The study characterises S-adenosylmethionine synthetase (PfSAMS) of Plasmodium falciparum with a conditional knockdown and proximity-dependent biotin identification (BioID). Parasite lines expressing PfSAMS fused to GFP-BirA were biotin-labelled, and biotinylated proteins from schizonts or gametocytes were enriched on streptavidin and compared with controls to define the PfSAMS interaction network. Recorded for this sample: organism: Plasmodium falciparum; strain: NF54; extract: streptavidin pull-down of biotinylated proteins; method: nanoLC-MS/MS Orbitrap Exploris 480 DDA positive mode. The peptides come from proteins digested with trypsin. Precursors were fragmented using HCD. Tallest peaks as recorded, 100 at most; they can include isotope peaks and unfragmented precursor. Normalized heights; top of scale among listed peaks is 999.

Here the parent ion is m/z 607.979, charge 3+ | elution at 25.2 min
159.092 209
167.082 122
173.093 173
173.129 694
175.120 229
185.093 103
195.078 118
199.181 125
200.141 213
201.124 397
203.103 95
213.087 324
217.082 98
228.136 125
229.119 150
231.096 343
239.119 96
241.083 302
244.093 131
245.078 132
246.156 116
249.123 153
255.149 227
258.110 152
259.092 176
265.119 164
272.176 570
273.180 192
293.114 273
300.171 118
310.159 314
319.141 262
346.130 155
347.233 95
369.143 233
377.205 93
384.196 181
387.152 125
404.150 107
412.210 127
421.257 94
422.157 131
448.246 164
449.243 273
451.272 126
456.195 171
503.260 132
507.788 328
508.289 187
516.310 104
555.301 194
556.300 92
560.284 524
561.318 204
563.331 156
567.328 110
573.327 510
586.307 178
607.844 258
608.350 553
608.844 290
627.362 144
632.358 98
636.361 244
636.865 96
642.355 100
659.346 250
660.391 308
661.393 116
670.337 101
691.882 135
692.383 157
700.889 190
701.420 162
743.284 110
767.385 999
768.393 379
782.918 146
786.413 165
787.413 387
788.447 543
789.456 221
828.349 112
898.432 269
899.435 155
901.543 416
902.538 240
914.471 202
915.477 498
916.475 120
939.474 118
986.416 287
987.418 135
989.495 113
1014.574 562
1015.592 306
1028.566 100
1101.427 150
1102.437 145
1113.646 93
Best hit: EEYEEQILSKPESIK 99%
Formula: C80H128N18O30
Observed mass: 1820.915 Da
Fragment matches: y(3) 347.233; y(5) 573.327; y(6) 701.420; y(7) 788.447; y(8) 901.543; y(8)++ 451.272; y(11)++ 636.361; y(12)++ 700.889; b(2) 259.092; b(3) 422.157; y(10)-NH3++ 563.331; y(11)-H2O++ 627.362; y(12)-H2O++ 691.882; y(12)-NH3++ 692.383; b(2)-H2O 241.083; b(3)-H2O 404.150; a(2) 231.096; EEQ-H2O internal 369.143; EEQ internal 387.152; y(11)++ isotope 636.865; y(7) isotope 789.456; y(8) isotope 902.538